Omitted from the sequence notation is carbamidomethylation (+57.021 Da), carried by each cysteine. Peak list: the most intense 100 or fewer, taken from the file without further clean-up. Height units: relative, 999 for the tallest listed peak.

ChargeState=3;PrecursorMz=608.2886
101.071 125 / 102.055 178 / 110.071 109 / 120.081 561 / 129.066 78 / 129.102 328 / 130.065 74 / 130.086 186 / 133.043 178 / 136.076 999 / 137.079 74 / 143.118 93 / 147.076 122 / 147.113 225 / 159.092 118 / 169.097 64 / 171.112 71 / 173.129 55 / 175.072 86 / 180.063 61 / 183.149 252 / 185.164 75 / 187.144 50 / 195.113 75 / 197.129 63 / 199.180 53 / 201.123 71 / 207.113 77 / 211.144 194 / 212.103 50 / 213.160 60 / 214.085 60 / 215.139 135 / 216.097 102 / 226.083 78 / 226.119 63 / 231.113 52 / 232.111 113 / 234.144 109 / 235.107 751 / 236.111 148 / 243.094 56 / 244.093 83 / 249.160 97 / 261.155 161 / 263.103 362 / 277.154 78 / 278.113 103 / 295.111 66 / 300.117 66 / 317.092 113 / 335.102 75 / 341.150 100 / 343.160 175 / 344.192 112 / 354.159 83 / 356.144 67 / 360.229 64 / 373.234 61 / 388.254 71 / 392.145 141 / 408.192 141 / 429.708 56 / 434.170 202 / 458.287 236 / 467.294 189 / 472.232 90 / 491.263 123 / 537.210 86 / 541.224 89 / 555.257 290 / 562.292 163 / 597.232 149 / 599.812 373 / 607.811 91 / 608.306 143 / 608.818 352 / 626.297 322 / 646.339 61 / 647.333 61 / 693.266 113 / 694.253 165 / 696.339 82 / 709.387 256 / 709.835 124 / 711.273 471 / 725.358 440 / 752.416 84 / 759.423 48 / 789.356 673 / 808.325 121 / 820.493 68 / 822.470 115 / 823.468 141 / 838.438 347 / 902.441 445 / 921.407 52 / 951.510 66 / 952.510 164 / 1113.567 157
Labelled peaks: {"147.113": "y1 +K", "261.155": "y2 +N", "408.192": "y3 +M[Oxidation]", "555.257": "y4 +F", "626.297": "y5 +A", "789.356": "y6 +Y", "902.441": "y7 +I", "175.072": "b2 +SS", "335.102": "b3 +C", "434.170": "b4 +V", "597.232": "b5 +Y", "711.273": "b6 +N", "808.325": "b7 +P", "921.407": "b8 +L", "129.102": "y1-18", "130.086": "y1-17", "344.192": "y3-64", "491.263": "y4-64", "562.292": "y5-64", "725.358": "y6-64", "838.438": "y7-64", "317.092": "b3-18", "693.266": "b6-18", "694.253": "b6-17", "147.076": "a2", "537.210": "internal CVYN", "120.081": "imm. F", "133.043": "imm. C(cam)", "136.076": "imm. Y", "137.079": "imm. Y isotope"}
Putative IDs:
* SSCVYNPLIYAFM[Oxidation]NK, 99%
Chemical formula: C82H123N19O24S2
Theoretical neutral mass: 1821.8430 Da
Error: +0.5 ppm
Matched intensity: 47%
Protein match: Opsin-1, short-wave-sensitive 1 (opn1sw1, Q9W6A9)
Residues: 290-304
Species: Danio rerio
Neutral mass: 1821.844 Da

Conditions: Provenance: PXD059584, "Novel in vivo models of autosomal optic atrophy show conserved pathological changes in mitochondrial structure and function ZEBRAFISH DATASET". The biological material was derived from Danio rerio. Sample details: material: larval heads. Proteins were digested with trypsin. The data come from Q Exactive. Where isotope peaks gave a fragment's charge, it was converted to its singly charged m/z.